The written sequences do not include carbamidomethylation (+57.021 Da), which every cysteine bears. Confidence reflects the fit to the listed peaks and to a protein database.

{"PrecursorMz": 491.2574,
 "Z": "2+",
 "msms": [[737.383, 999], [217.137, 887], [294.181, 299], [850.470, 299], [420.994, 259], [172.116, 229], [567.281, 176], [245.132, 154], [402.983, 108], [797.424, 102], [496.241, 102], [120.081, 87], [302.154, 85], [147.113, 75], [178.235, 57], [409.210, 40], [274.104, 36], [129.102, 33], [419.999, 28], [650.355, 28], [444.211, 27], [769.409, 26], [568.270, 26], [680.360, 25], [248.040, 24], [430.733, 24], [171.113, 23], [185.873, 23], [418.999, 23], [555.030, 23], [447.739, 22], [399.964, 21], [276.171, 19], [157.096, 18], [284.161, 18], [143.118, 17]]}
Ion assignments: y1 +K (147.11); y2 +F (294.18); y3 +D (409.21); y4 +S (496.24); y5 +A (567.28); y6 +L (680.36); y7 +G (737.38); y8 +L (850.47); b2 +ML (245.13); b3 +G (302.15); y1-H2O (129.10); y2-H2O (276.17); a2 (217.14); int LG-CO (143.12); int LG (171.11); int ASD (274.10); immonium F (120.08)
Putative IDs:
1. MLGLASDFK - 0.99
Error: +0.1 ppm; Observed mass: 980.500 Da; Order not shown by the fragments: none

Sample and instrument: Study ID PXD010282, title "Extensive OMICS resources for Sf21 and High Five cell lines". Organisms in this study: Spodoptera frugiperda and Trichoplusia ni. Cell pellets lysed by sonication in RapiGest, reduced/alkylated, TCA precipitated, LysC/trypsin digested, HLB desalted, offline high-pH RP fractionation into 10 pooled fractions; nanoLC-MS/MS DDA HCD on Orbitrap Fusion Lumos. Experimental condition: strain: High Five; material: cells; extract: tryptic peptides, high pH reversed-phase prefractionated; method: MaxQuant Andromeda peak list, HCD FTMS. Peptides were generated by digestion with trypsin. Fragment m/z values are singly charged equivalents where a charge could be assigned, and as recorded otherwise.